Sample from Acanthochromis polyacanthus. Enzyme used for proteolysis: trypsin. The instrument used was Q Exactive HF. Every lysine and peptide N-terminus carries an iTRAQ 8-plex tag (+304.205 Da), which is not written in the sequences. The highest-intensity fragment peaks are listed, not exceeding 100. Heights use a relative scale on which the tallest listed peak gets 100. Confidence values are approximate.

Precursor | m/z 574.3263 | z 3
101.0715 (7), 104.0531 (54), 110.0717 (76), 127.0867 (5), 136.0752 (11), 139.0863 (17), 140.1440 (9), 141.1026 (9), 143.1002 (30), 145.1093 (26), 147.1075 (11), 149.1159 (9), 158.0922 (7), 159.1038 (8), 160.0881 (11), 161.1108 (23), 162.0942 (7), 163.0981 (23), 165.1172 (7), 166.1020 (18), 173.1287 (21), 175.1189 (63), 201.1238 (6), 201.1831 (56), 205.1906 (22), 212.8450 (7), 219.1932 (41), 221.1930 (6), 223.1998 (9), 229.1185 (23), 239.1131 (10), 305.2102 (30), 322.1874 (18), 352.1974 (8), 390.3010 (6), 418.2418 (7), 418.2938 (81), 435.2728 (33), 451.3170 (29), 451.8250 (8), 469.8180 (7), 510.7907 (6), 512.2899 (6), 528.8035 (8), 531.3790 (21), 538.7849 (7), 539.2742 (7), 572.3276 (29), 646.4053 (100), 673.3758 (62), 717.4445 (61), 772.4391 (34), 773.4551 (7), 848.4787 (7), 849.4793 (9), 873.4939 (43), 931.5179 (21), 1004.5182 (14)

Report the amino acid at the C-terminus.
It is arginine (R).

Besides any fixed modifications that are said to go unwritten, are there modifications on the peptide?
None.

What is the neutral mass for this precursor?
The m/z less the proton mass (1.00728), all multiplied by 3, is 1719.957 Da.

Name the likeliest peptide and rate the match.
  LLDAMTVTHLFR | high, 99%

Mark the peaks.
m/z 104.0531: immonium M
m/z 110.0717: immonium H
m/z 158.0922: y1-NH3
m/z 173.1287: int. TV-CO
m/z 175.1189: y1
m/z 201.1238: int. TV
m/z 229.1185: int. LD
m/z 239.1131: int. TH
m/z 305.2102: whole tag
m/z 322.1874: y2
m/z 352.1974: int. THL
m/z 390.3010: a1
m/z 418.2418: y3-NH3
m/z 418.2938: b1
m/z 435.2728: y3
m/z 531.3790: b2
m/z 572.3276: y4
m/z 646.4053: b3
m/z 673.3758: y5
m/z 717.4445: b4
m/z 772.4391: y6
m/z 848.4787: b5
m/z 873.4939: y7
m/z 931.5179: b6-H2O
m/z 1004.5182: y8

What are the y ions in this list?
y1, y2, y3, y4, y5, y6, y7 and y8.

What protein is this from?
Proteasome subunit alpha type-6 (PSMA6, A0A3Q1EST7), residues 135 to 146.

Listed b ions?
b1, b2, b3, b4 and b5.

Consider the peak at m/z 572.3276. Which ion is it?
mz=572.3276; ion=y4; description=the last 4 residues (HLFR), charge 1+